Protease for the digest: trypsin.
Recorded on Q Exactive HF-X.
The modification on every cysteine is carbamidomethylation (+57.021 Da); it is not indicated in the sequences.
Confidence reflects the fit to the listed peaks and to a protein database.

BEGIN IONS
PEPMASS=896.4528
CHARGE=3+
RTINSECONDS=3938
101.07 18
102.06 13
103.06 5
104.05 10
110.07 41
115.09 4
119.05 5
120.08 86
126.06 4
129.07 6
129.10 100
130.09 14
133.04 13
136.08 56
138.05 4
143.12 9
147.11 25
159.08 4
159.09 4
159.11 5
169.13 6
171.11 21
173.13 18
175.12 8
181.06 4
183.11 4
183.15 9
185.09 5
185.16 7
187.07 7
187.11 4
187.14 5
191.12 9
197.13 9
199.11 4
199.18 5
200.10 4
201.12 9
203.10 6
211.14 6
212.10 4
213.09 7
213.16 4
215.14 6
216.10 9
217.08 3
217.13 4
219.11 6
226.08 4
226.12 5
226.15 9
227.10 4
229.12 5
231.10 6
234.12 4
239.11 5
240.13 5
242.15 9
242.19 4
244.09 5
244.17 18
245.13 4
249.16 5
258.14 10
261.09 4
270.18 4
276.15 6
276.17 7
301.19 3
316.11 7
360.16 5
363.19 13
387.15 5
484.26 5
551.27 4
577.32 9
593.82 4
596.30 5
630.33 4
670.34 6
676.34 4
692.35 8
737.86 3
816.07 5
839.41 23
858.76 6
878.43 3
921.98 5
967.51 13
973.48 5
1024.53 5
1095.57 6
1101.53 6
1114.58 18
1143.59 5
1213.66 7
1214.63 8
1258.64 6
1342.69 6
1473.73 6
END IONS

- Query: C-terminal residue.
  K = lysine.

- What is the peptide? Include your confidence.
  LGACDNTLKQLMEVFKFDTISEK (almost certain)

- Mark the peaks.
  * 101.07 = imm(Q)
* 102.06 = imm(E)
* 104.05 = imm(M)
* 120.08 = imm(F)
* 129.10 = y1-H2O
* 130.09 = y1-NH3
* 133.04 = imm(C(cam))
* 143.12 = a2
* 147.11 = y1
* 171.11 = b2
* 242.15 = b3
* 258.14 = y2-H2O
* 276.15 = y2
* 360.16 = int(MEV)
* 363.19 = y3
* 484.26 = y8++
* 551.27 = b10++
* 577.32 = y5
* 692.35 = y6
* 737.86 = b13++
* 816.07 = y20+++
* 839.41 = y7
* 858.76 = y22+++
* 921.98 = y15++
* 967.51 = y8
* 973.48 = b9
* 1101.53 = b10
* 1114.58 = y9
* 1143.59 = y19++
* 1213.66 = y10
* 1214.63 = b11
* 1342.69 = y11
* 1473.73 = y12